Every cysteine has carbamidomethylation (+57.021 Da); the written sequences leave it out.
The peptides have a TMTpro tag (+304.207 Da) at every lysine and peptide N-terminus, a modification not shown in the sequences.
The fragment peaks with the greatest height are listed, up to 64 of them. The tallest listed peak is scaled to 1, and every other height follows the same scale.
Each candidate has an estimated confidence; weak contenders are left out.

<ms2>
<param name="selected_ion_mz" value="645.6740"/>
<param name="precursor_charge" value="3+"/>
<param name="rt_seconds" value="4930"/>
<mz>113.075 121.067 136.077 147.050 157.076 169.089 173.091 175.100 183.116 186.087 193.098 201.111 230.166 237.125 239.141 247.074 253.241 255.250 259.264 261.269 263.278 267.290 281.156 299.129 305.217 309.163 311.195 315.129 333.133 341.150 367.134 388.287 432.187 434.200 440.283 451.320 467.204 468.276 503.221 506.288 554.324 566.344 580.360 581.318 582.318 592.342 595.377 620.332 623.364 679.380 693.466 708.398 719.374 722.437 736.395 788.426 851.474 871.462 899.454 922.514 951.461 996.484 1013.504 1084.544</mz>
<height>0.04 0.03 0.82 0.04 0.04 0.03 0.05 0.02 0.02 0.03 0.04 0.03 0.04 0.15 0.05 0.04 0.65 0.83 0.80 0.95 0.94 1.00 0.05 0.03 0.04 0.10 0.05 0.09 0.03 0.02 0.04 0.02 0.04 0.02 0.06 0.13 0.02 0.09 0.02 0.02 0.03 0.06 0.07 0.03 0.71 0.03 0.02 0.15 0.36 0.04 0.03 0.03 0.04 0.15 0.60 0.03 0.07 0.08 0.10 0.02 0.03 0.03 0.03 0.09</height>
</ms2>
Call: YNPGYNAEVGDK
Confidence: 99%
Modified residues: only the fixed ones
Calculated monoisotopic mass: 1934.0031 Da
Share of listed intensity explained: 36%
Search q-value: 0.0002
Protein's organism: Cricetulus griseus
Precursor neutral mass: 1934.000 Da
Ion assignments: 136.08 is imm Y, 315.13 is internal NAE, 432.19 is internal NPGY, 440.28 is a1+, 451.32 is y1+, 468.28 is b1+, 503.22 is internal PGYNA, 554.32 is a2+, 566.34 is y2+, 582.32 is b2+, 623.36 is y3+, 679.38 is b3+, 708.40 is a4+, 719.37 is b4-NH3+, 722.44 is y4+, 736.40 is b4+, 851.47 is y5+, 871.46 is a5+, 899.45 is b5+, 922.51 is y6+, 996.48 is b6-NH3+, 1013.50 is b6+, 1084.54 is b7+

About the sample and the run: Sampled organism(s): Cricetulus griseus. Sample details: run type: fraction series; strain: CHO-K1 GS; material: cells; extract: tryptic peptides, high pH reversed-phase fraction; fraction: fraction 2. Proteolysis: trypsin. Mass spectrometer used: timsTOF Pro.